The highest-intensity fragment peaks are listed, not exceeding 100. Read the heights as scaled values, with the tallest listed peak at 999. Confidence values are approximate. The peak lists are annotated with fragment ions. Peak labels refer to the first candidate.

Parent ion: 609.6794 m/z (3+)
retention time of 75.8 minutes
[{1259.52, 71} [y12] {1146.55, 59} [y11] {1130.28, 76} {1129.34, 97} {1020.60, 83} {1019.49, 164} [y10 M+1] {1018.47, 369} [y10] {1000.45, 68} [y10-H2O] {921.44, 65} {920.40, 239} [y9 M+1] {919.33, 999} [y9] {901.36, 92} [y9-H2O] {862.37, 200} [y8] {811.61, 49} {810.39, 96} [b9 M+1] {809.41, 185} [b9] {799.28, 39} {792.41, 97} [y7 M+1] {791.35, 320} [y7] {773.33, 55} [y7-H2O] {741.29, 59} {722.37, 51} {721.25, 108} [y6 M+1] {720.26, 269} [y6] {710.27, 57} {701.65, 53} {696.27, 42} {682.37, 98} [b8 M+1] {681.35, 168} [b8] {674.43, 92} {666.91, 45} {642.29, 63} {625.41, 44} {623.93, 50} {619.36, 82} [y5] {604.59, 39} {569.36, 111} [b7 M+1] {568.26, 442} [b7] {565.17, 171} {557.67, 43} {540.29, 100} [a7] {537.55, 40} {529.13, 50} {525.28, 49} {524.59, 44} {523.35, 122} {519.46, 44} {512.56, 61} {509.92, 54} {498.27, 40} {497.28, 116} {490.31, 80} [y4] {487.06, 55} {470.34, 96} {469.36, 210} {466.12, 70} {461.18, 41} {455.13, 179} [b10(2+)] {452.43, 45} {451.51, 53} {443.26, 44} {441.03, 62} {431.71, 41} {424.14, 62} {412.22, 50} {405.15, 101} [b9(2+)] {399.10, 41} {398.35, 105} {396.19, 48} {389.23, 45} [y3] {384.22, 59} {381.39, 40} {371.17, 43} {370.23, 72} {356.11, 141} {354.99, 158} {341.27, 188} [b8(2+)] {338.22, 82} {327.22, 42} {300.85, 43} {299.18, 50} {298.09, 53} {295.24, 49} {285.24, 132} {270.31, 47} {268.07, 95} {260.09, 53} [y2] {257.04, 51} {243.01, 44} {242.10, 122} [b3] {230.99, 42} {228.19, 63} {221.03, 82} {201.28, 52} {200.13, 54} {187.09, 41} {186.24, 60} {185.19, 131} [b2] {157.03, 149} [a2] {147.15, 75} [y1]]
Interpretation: LAGGVAVIQVGAATETELK (confident)
Modifications: none
Share of listed intensity explained: 55%
Bonds covered: 14 of 18
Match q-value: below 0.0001
Protein match: Chaperonin GroEL (groEL, D6GT67)
Neutral mass: 1826.016 Da
Residues the ladder does not order: L1-A2, G4-V7

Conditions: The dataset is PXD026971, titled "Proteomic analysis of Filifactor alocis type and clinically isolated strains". Origin (species): Filifactor alocis. Peptides were generated by digestion with trypsin. MS instrument: Orbitrap Fusion | fragmentation: HCD. Fragment m/z values are accurate only to about 0.5.